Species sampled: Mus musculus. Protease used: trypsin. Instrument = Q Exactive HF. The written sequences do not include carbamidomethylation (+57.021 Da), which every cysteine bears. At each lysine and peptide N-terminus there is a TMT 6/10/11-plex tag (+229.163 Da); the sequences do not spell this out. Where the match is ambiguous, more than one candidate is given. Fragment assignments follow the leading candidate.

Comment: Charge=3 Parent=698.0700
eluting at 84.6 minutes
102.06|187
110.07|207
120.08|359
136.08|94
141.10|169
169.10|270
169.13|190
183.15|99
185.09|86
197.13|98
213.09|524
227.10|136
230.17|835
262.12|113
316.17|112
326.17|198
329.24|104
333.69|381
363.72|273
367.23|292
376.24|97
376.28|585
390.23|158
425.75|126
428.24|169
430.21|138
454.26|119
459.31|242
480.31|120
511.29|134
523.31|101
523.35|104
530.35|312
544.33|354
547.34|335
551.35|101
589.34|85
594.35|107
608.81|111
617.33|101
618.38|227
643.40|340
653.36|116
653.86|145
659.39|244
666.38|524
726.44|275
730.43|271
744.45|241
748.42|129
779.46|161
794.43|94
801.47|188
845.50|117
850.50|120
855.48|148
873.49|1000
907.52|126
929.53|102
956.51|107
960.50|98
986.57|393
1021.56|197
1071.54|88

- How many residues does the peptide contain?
  The peptide has 16 residues.

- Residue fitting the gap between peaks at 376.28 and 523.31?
  Observed 147.03, residue mass 147.04, matched to methionine (M) with oxidation.

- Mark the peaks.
  102.06 = imm(E), 230.17 = intact tag, 329.24 = b1, 376.28 = y1, 459.31 = y2-CH4SO, 523.31 = y2, 530.35 = y3-CH4SO, 544.33 = b4, 594.35 = y3, 643.40 = b5, 659.39 = y4-CH4SO, 726.44 = b6-H2O, 730.43 = y5-CH4SO, 744.45 = b6, 794.43 = y5, 801.47 = y6-CH4SO, 845.50 = a7, 855.48 = b7-H2O, 873.49 = b7, 929.53 = y7-CH4SO, 986.57 = b8

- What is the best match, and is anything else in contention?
  1. VAGSVTELIQAAEAM(+15.99)K | 0.90

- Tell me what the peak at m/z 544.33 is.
  m/z 544.33 corresponds to b4, i.e. the first 4 residues (VAGS), charge 1+.